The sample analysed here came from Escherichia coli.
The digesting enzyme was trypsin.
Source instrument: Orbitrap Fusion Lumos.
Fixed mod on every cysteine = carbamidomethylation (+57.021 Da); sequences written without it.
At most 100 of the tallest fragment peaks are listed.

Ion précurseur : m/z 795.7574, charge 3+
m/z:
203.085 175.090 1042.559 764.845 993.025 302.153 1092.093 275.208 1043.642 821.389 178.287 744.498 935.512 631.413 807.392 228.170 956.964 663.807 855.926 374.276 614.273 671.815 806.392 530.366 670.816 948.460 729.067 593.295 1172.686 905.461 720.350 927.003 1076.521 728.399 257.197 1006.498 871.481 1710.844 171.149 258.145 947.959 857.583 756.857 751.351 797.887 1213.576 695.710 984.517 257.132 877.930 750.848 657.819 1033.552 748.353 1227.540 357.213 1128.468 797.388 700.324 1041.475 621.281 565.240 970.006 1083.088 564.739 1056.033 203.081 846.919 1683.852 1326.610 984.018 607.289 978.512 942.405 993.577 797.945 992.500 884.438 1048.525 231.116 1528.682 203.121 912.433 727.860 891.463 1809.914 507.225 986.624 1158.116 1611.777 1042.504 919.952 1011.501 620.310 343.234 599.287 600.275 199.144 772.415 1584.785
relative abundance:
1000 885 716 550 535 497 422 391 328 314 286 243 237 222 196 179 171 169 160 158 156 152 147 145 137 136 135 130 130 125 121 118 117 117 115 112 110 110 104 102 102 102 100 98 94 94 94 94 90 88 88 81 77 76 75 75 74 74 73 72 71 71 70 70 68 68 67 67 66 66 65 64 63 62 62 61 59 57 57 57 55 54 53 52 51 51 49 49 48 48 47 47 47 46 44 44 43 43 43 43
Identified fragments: [(171.149, "internal VV-CO"), (175.090, "a2+"), (199.144, "internal VV"), (203.085, "b2+"), (203.121, "internal MV-CO"), (228.170, "internal VK"), (231.116, "internal MV"), (257.197, "y2-H2O+"), (258.145, "internal TGV"), (275.208, "y2+"), (302.153, "b3+"), (357.213, "internal TGVV"), (374.276, "y3+"), (530.366, "y5+"), (607.289, "b10++"), (631.413, "y6+"), (671.815, "b11++"), (700.324, "b12++"), (728.399, "y19+++"), (744.498, "y7+"), (764.845, "b13++"), (797.945, "y14++"), (821.389, "b14++"), (857.583, "y8+"), (871.481, "y15++"), (877.930, "b15++"), (927.003, "y16-NH3++"), (935.512, "y16++"), (947.959, "b17-H2O++"), (948.460, "b17-H2O++ isotope"), (956.964, "b17++"), (984.018, "y17-H2O++"), (984.517, "y17-NH3++"), (986.624, "y9+"), (993.025, "y17++"), (1006.498, "b18++"), (1033.552, "y18-H2O++"), (1042.559, "y18++"), (1043.642, "y10+"), (1048.525, "a9+"), (1056.033, "b19++"), (1076.521, "b9+"), (1083.088, "y19-H2O++"), (1092.093, "y19++"), (1172.686, "y11+"), (1213.576, "b10+"), (1528.682, "b13+")]
Rank 1: AMVVDQFREHEGEIITGVVKK
Confidence: high, 99%
Alternative assignments: n/a
Error: -0.8 ppm; Matched intensity: 68%; Cleavages seen: 17 of 20; Protein: Transcription termination/antitermination protein NusA (nusA, P0AFF8); Protein positions: 124-144; Precursor neutral mass: 2384.250 Da